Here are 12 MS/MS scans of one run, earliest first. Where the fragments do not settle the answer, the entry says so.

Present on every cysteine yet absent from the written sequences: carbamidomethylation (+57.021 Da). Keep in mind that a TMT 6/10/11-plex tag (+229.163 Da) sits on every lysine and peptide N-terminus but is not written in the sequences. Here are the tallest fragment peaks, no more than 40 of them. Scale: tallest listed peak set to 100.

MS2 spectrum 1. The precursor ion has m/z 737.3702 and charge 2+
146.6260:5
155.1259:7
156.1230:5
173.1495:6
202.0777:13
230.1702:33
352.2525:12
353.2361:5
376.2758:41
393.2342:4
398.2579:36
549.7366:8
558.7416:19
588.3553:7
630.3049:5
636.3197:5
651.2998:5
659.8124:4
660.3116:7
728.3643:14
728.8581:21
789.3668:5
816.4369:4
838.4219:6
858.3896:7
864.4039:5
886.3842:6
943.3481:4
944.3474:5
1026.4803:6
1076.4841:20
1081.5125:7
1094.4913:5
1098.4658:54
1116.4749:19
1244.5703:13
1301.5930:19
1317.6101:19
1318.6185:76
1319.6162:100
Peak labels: 1098.4658 b7; 376.2758 y1; 230.1702 intact tag; 728.8581 prec-NH3 2+; 728.3643 prec-H2O 2+; 1081.5125 y7; 838.4219 y5; 864.4039 b5; 636.3197 b3; 393.2342 b1
Call: YNENNPDK with a sodium ion in place of a proton (+21.982 Da); the site is not settled - 90%

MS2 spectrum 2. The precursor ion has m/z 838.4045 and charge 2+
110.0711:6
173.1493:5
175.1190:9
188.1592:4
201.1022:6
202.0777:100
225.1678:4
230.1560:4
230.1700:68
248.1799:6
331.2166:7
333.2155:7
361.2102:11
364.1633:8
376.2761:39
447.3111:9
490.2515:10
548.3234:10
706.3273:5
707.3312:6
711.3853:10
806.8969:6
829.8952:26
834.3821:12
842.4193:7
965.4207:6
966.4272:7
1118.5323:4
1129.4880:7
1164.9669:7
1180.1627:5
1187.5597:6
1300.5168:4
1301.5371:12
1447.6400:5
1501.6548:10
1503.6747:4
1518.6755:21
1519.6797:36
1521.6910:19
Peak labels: 230.1700 intact tag; 376.2761 y1; 829.8952 prec-NH3 2+; 834.3821 b5; 361.2102 b1; 711.3853 y4; 548.3234 y3; 490.2515 b2; 966.4272 b6 M+1; 842.4193 y5; 333.2155 a1; 965.4207 b6; 706.3273 b4; 1300.5168 b9
Call: MESEQMYGDK - 99%
Modifications: only the fixed ones | Elemental formula: C65[13C]8H116N14[15N]2O24S2 | Intensity explained: 41%

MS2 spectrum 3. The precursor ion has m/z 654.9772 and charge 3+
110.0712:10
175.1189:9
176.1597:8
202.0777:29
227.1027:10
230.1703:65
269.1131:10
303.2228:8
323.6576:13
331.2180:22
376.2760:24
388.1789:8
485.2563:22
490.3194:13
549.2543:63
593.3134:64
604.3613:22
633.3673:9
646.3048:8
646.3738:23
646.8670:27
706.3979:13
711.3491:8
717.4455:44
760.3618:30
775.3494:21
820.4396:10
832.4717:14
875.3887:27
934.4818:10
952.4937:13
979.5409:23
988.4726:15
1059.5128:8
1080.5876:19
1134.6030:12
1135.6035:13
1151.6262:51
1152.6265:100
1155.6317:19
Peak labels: 230.1703 intact tag; 549.2543 b3; 760.3618 y6; 875.3887 y7; 485.2563 b3-CH4SO; 775.3494 b5; 988.4726 y8; 175.1189 y1; 711.3491 b5-CH4SO; 646.3048 b4; 1059.5128 y9
Call: GM[+15.9949]DPEQALDGTTYYR at M+1 - 99%
Modifications: oxidation on M2 | Elemental formula: C81[13C]4H129N20[15N]O30S | Intensity explained: 30%

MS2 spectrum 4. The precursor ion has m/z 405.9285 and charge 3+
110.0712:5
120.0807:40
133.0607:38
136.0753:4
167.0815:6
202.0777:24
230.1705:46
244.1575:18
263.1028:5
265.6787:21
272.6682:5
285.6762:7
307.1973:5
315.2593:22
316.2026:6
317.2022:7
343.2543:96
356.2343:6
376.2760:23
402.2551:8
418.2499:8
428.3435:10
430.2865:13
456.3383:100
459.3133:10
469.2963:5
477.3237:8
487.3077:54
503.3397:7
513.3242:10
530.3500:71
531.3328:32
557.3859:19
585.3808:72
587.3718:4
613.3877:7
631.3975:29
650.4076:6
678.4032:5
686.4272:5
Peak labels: 456.3383 b2; 343.2543 b1; 585.3808 b3; 530.3500 y3; 230.1705 intact tag; 631.3975 y4; 376.2760 y1; 315.2593 a1; 265.6787 y3 2+; 557.3859 a3; 459.3133 y2; 428.3435 a2; 513.3242 y3-NH3; 613.3877 y4-H2O; 316.2026 y4 2+; 686.4272 b4; 307.1973 y4-H2O 2+
Call: LLETAT[-18.0106]K - 70%; else LLET[-18.0106]ATK - 10%
The fragments leave the site open.

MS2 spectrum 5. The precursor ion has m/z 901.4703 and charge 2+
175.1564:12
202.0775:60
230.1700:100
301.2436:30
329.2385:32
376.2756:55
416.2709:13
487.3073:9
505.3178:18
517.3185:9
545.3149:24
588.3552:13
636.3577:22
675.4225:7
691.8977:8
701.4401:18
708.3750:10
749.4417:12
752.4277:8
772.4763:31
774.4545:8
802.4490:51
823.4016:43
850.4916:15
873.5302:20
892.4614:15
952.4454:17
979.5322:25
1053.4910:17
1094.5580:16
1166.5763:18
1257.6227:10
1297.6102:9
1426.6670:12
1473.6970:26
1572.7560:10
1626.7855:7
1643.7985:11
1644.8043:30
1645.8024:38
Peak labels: 230.1700 intact tag; 376.2756 y1; 823.4016 b5; 329.2385 b1; 301.2436 a1; 1473.6970 y10; 979.5322 y6; 545.3149 b3; 636.3577 y3; 1166.5763 b8; 505.3178 y2; 1053.4910 b7; 952.4454 b6; 1094.5580 y7; 892.4614 prec-H2O 2+; 850.4916 y5; 416.2709 b2; 749.4417 y4; 1426.6670 b10; 1257.6227 y8; 708.3750 b4; 487.3073 y2-H2O; 1297.6102 b9; 517.3185 a3
Call: VSEYDETLMEK - 99%
Modifications: only the fixed ones | Elemental formula: C73[13C]8H130N14[15N]2O27S | Intensity explained: 63% | Source protein: Elongation factor G (fusA, A0A1Z3W7D5)

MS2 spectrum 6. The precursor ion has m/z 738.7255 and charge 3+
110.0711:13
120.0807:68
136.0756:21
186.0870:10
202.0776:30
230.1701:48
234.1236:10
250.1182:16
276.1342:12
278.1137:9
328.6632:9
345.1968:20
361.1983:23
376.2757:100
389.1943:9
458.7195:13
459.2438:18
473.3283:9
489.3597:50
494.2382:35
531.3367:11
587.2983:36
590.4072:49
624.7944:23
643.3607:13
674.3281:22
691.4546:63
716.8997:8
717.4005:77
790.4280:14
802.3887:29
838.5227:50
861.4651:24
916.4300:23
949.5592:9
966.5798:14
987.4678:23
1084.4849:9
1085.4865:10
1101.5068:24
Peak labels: 376.2757 y1; 120.0807 immonium F; 691.4546 y4; 489.3597 y2; 838.5227 y5; 590.4072 y3; 230.1701 intact tag; 587.2983 b3; 802.3887 b5; 1101.5068 b8; 916.4300 b6; 987.4678 b7; 674.3281 b4; 345.1968 b1; 459.2438 b2; 966.5798 y6; 276.1342 int. FQ; 1085.4865 b8-NH3 M+1; 186.0870 int. NA; 949.5592 y6-NH3; 1084.4849 b8-NH3
Call: N[+0.9840]NQSQNANFQFTTLK - 90%; else NN[+0.9840]QSQNANFQFTTLK - 5%
The fragments leave the site open.
Modifications: deamidation on N1 | Elemental formula: C91[13C]8H154N24[15N]2O31 | Intensity explained: 65%

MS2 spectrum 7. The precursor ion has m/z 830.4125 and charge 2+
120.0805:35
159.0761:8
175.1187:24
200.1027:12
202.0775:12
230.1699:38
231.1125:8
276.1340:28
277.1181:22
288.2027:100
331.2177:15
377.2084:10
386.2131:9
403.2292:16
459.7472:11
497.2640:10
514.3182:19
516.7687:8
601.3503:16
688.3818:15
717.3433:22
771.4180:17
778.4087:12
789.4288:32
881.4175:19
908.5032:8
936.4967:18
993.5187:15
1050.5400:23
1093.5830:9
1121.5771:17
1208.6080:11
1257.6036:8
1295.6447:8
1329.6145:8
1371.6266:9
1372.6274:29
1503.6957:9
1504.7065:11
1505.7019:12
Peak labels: 230.1699 intact tag; 120.0805 immonium F; 789.4288 b7; 276.1340 y2-H2O; 1050.5400 b10; 277.1181 y2-NH3; 514.3182 b4; 936.4967 b8; 771.4180 b7-H2O; 1121.5771 b11; 601.3503 b5; 688.3818 b6; 993.5187 b9; 1208.6080 b12; 1093.5830 a11; 908.5032 a8; 1295.6447 b13
Call: GGGLSSTFGGASSAQF - 99%
Modifications: only the fixed ones | Elemental formula: C69[13C]4H111N18[15N]O25 | Intensity explained: 46%

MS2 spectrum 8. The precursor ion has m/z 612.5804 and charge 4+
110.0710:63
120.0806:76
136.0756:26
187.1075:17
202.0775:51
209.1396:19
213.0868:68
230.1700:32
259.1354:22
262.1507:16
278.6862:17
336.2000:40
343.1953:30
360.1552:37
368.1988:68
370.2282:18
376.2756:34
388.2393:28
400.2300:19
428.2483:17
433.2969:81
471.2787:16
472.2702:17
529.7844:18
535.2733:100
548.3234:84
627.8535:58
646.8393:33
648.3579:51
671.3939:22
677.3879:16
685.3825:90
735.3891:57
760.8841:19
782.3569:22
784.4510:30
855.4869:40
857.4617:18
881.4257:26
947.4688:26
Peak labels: 535.2733 b3; 685.3825 y4; 548.3234 y3; 433.2969 y2; 120.0806 immonium F; 213.0868 int. PD; 110.0710 immonium H; 627.8535 y10 2+; 735.3891 b5; 648.3579 b4; 855.4869 y6; 360.1552 int. PDF; 376.2756 y1; 230.1700 intact tag; 784.4510 y5; 343.1953 y4 2+; 388.2393 b2; 947.4688 b7; 671.3939 b5-CH4SO; 370.2282 b2-H2O; 428.2483 y6 2+; 677.3879 y11 2+; 471.2787 b3-CH4SO
Call: ASM[+15.9949]ISPDFVGQTIAVHN[+0.9840]GK - 99%
Modifications: oxidation on M3 and deamidation on N17 | Elemental formula: C102[13C]8H177N25[15N]2O33S | Intensity explained: 70% | Source protein: Small ribosomal subunit protein uS19 (rpsS, A0A0N0IVC5)

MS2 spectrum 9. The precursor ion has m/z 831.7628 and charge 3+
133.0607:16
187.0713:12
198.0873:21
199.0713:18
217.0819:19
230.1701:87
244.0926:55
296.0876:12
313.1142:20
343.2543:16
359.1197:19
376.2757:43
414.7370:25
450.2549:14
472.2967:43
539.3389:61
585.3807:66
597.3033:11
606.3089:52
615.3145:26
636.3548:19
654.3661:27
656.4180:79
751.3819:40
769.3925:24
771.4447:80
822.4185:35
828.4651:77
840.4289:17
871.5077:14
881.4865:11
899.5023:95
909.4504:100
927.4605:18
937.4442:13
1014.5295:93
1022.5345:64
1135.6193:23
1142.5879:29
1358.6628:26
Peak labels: none
Call: unidentified

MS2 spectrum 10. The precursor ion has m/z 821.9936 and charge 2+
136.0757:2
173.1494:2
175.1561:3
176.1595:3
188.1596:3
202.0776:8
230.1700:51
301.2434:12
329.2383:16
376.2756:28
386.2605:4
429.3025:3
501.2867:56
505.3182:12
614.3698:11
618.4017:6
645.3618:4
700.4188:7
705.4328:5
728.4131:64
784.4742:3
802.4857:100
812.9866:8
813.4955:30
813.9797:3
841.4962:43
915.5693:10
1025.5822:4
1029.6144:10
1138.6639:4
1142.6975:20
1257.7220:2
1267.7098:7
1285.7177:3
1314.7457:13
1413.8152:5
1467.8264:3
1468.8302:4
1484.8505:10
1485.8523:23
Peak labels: 802.4857 y5; 728.4131 b5; 501.2867 b3; 230.1700 intact tag; 841.4962 b6; 376.2756 y1; 1142.6975 y8; 329.2383 b1; 1314.7457 y10; 301.2434 a1; 505.3182 y2; 614.3698 b4; 915.5693 y6; 1029.6144 y7; 812.9866 prec-H2O 2+; 700.4188 a5; 1267.7098 b10; 618.4017 y3; 386.2605 b2; 1025.5822 b8; 1138.6639 b9; 784.4742 y5-H2O; 1257.7220 y9
Call: VGDLNIP[+15.9949]ALEK - 45%

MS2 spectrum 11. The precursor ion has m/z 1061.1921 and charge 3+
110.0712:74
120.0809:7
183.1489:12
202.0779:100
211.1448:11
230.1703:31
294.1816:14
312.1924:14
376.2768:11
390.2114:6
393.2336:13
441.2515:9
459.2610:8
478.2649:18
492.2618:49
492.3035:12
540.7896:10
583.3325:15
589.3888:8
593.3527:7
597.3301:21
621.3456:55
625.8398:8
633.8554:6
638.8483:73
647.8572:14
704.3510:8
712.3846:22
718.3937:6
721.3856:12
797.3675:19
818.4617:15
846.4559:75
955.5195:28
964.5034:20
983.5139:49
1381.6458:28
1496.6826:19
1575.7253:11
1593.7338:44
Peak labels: 846.4559 b5; 110.0712 immonium H; 638.8483 b9-H2O 2+; 621.3456 b3; 492.2618 b6 2+; 983.5139 b6; 1593.7338 y13; 230.1703 intact tag; 955.5195 a6; 1381.6458 y11; 712.3846 b10-H2O 2+; 597.3301 b8 2+; 964.5034 y7; 1496.6826 y12; 797.3675 y13 2+; 818.4617 a5; 312.1924 int. PLT; 647.8572 b9 2+; 294.1816 int. PLT-H2O; 393.2336 b1; 183.1489 int. PL-CO; 492.3035 b2; 721.3856 b10 2+; 1575.7253 y13-H2O; 211.1448 int. PL; 540.7896 b7 2+; 459.2610 int. PLTF; 704.3510 y5; 593.3527 a3; 120.0809 immonium F; 718.3937 b4; 390.2114 y3
Call: YVEPQHPLTFFPN[+0.9840]SNTDFIWQSQR - 85%
Modifications: deamidation on N13 | Elemental formula: C145[13C]4H210N35[15N]O42 | Intensity explained: 82%

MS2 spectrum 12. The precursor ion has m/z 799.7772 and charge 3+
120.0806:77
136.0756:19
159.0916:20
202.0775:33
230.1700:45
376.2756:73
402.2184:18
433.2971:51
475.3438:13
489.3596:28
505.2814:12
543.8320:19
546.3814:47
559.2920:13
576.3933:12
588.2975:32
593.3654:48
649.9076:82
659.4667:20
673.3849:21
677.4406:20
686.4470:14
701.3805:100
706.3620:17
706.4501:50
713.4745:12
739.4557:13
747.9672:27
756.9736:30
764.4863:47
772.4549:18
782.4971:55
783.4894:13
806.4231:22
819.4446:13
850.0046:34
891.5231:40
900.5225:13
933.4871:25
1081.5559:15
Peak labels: 120.0806 immonium F; 376.2756 y1; 230.1700 intact tag; 933.4871 b6; 677.4406 y4; 706.3620 b4; 559.2920 b3; 819.4446 b5; 475.3438 y2; 576.3933 y3
Call: DVDFLNFINPESVTTVK at M+1 - 99%
Modifications: only the fixed ones | Elemental formula: C104[13C]8H176N22[15N]2O33 | Intensity explained: 24% | Source protein: Glutamine--tRNA ligase (EU348_03950, A0A411DJ36)

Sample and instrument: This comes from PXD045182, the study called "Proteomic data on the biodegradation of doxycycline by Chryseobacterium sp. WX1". The sample is from Chryseobacterium sp. P567. Experimental condition: strain: WX1; material: cells; time: 24 h; medium: doxycycline degradation medium. Enzymatic digestion was performed using trypsin. Fragmentation by HCD; spectra measured on Orbitrap Exploris 480.